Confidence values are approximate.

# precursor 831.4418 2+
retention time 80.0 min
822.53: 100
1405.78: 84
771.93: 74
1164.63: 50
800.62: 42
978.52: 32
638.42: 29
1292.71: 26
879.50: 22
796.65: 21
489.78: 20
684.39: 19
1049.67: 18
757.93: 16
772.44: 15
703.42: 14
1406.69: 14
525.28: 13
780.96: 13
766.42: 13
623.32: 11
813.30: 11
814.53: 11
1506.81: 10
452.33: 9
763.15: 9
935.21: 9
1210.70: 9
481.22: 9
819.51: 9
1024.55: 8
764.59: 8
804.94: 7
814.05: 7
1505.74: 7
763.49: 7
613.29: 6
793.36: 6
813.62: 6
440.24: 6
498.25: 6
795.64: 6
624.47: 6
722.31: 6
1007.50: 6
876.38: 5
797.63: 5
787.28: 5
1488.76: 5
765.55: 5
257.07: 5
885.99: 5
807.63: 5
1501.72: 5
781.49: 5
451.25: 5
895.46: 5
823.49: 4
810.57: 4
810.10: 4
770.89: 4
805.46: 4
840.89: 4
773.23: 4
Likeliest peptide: (tmtpro)-FADQLVADQLHT (confident)
PTMs: a TMTpro tag on the N-terminus; Theoretical neutral mass: 1660.8745 Da; Share of listed intensity explained: 59%; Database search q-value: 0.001; Protein's organism: Streptomyces formicae; Precursor neutral mass: 1660.869 Da; Termini: one end was not made by the enzyme; Residues the ladder does not order: A2-D3
Identified fragments:
257.07: y2
452.33: b1
481.22: y4-NH3
498.25: y4
613.29: y5
638.42: b3
684.39: y6
766.42: b4
771.93: b11++
822.53: parent-H2O++
879.50: b5
978.52: b6
1007.50: y9-NH3
1024.55: y9
1049.67: b7
1164.63: b8
1210.70: y11
1292.71: b9
1405.78: b10
1406.69: b10 isotope

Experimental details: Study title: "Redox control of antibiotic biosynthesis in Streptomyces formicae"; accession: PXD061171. The sample was taken from Streptomyces formicae. Sample details: material: whole-cell biomass; medium: SFM agar; time: 5 days growth. The sample was digested using trypsin. Run on Orbitrap Eclipse, fragmented with CID. Fragment m/z values are accurate only to about 0.5.